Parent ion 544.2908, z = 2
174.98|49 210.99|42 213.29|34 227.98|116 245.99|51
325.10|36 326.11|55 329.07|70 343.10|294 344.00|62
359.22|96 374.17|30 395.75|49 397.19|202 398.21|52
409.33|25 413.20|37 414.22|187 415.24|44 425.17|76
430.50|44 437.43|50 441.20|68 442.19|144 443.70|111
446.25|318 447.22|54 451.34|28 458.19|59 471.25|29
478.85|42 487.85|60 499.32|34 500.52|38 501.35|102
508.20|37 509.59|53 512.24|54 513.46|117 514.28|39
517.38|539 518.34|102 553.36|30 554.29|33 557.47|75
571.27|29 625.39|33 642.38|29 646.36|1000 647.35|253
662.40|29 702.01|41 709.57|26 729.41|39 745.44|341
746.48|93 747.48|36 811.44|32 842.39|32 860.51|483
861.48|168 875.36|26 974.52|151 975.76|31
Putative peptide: INDVEASLAR (confident, 99%)
Mods: none
Calculated mass: 1086.5669 Da
Mass error: +0.1 ppm
Matched intensity: 68%
Backbone bonds with an ion: 7 of 9
Fragment ions: 359.22 y3, 446.25 y4, 517.38 y5, 646.36 y6, 745.44 y7, 860.51 y8, 974.52 y9, 343.10 b3, 442.19 b4, 571.27 b5, 642.38 b6, 729.41 b7, 499.32 y5-H2O, 325.10 b3-H2O, 326.11 b3-NH3, 425.17 b4-NH3, 554.29 b5-NH3, 414.22 a4, 447.22 y4 13C, 518.34 y5 13C, 647.35 y6 13C, 746.48 y7 13C, 861.48 y8 13C

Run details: Species listed for the study: Triticum aestivum and [Pennisetum] glaucum subsp. monodii. Experimental condition: extract: total protein, SDS-PAGE pre-fractionated, in-gel tryptic digest. Proteins were proteolysed with trypsin. The fragmentation method was CID, and the measurements were made on LTQ Orbitrap Elite. Low-resolution MS/MS; allow 0.5 m/z on fragment masses.